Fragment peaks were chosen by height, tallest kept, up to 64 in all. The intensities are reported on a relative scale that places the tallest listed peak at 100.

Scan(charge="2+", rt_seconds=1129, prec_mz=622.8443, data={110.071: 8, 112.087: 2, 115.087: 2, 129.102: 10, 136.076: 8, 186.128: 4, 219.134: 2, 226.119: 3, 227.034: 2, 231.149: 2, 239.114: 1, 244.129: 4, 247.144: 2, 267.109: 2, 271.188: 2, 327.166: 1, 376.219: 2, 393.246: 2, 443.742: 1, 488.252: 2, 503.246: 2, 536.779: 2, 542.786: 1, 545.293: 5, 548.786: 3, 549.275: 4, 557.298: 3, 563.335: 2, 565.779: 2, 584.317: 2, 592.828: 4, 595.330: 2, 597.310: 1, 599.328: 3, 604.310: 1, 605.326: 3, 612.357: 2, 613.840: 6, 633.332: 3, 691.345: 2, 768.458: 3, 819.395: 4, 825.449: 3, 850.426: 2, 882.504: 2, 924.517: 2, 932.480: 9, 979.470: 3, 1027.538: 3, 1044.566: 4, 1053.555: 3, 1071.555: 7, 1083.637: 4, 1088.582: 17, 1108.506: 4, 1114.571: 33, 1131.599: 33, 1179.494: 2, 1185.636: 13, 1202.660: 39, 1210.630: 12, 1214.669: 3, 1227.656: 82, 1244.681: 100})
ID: RRLGERNGSSL
Match confidence: 90%
PTMs: none
Theoretical neutral mass: 1243.6745 Da
Matched intensity: 33%
Backbone bonds with an ion: 8 of 10
Protein's organism: Homo sapiens
Order taken from the database: G4-E5, G8-S9
Peak annotations: 112.087 (imm R-NH3), 219.134 (y2+), 376.219 (b6-NH3++), 548.786 (b10-NH3++), 557.298 (b10++), 595.330 (b5-NH3+), 612.357 (b5+), 613.840 (precursor-H2O++), 633.332 (y6+), 768.458 (b6+), 819.395 (y8+), 882.504 (b7+), 932.480 (y9+), 1071.555 (y10-NH3+), 1088.582 (y10+), 1244.681 (precursor+)

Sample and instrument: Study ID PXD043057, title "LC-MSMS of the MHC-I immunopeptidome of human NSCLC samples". The biological source of the sample is Homo sapiens. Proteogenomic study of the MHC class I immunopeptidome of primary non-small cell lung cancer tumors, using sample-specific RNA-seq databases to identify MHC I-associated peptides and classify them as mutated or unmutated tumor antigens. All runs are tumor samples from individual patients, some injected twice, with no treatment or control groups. The sample: material: lung tumor tissue; clinical group: non-small cell lung carcinoma; extract: MHC class I immunoprecipitation (W6/32), eluted peptides. The spectra come from peptides that were not subjected to protease digestion. Mass spectrometer: orbitrap.